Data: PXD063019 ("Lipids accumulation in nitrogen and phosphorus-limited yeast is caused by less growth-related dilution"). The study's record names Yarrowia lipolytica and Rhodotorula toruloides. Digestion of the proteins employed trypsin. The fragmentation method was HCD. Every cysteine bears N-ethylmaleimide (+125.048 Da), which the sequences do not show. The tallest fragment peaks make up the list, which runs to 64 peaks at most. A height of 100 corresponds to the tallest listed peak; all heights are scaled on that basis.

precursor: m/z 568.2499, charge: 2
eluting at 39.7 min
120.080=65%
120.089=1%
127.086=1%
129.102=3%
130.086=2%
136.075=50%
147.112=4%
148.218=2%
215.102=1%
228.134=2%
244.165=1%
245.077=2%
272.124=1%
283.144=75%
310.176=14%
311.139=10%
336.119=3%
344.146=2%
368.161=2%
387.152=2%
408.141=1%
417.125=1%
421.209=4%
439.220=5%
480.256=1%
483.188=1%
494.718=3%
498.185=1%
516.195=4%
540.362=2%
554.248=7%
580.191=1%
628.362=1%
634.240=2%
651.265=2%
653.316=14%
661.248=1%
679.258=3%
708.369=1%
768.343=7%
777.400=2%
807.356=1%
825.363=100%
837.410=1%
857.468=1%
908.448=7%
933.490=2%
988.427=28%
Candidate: FYGDVDEYK (99%)
Mods: none | Elemental formula: C53H70N10O18 | Backbone bonds with an ion: 8 of 8 | Observed mass: 1134.485 Da | Order not fixed by the main ion series: none
Ion assignments:
| m/z | ion |
|---|---|
| 120.080 | F immonium |
| 129.102 | y(1)-H2O |
| 130.086 | y(1)-NH3 |
| 136.075 | Y immonium |
| 147.112 | y(1) |
| 215.102 | int DV |
| 245.077 | int DE |
| 272.124 | int GDV |
| 283.144 | a(2) |
| 310.176 | y(2) |
| 311.139 | b(2) |
| 336.119 | int YGD |
| 344.146 | int VDE |
| 368.161 | b(3) |
| 387.152 | int GDVD |
| 408.141 | int DEY |
| 421.209 | y(3)-H2O |
| 439.220 | y(3) |
| 483.188 | b(4) |
| 494.718 | y(8)++ |
| 554.248 | y(4) |
| 653.316 | y(5) |
| 768.343 | y(6) |
| 807.356 | y(7)-H2O |
| 825.363 | y(7) |
| 988.427 | y(8) |